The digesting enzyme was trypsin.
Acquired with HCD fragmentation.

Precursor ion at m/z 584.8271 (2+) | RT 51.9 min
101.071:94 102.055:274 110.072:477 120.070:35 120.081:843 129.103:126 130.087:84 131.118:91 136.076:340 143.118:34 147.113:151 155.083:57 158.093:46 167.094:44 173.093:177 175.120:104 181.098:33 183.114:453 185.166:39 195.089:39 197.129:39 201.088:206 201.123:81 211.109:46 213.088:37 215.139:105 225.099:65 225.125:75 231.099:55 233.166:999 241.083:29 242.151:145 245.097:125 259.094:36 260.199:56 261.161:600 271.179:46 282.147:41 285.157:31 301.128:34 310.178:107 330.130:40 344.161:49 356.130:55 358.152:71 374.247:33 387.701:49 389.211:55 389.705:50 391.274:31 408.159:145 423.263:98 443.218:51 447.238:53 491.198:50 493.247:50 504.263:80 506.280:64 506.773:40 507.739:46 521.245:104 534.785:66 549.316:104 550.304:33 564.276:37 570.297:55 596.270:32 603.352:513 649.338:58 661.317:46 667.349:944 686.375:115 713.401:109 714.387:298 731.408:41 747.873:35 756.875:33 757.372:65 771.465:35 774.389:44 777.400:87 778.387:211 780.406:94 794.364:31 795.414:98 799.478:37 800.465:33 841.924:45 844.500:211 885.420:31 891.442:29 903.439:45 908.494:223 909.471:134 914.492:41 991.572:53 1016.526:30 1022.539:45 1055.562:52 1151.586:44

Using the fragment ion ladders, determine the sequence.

The precursor ion at m/z 584.8271 carries charge 2+, so its neutral mass is 1167.640 Da.

y fragments, read from the C-terminus, starting with one water and one proton (19.018):
y1 147.113: +128.095 = K
y2 260.199: +113.086 = L/I
y3 423.263: +163.064 = Y
y4 570.297: +147.034 = M(+15.99)
y5 667.349: +97.052 = P
y6 795.414: +128.065 = Q
y7 908.494: +113.080 = L/I
y8 1055.562: +147.068 = F
Last y -> MH+ (whole peptide): 113.08 = L/I

The b-ion series, read from the N-terminus, with a start of 1.007 (one proton):
b2 261.161: +260.154 = a gap that may be F + L/I (this step gives no order)
b3 374.247: +113.086 = L/I
b ion 909.471: +535.224 = a stretch that the mass alone does not identify
b ion 1022.539: +113.068 = L/I
Remaining mass between the last b ion and MH+ - H2O: 128.10 = K

For the matched peptide, LFIQPM(ox)YLK, the calculated mass is 1167.636 Da. The steps do not tell L from I, so the letters chosen there are not shown by the ladders.

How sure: near certain
Explained peaks: 147.113 = y1; 260.199 = y2; 423.263 = y3; 570.297 = y4; 667.349 = y5; 795.414 = y6; 908.494 = y7; 1055.562 = y8; 261.161 = b2; 374.247 = b3; 909.471 = b7; 1022.539 = b8; 129.103 = y1-H2O; 130.087 = y1-NH3; 603.352 = y5-CH4SO; 731.408 = y6-CH4SO; 778.387 = y6-NH3; 844.500 = y7-CH4SO; 991.572 = y8-CH4SO; 891.442 = b7-H2O; 233.166 = a2; 242.151 = int(IQ); 245.097 = int(PM(ox)); 408.159 = int(PM(ox)Y); 521.245 = int(PM(ox)YL); 101.071 = Imm-Q; 120.081 = Imm-F; 136.076 = Imm-Y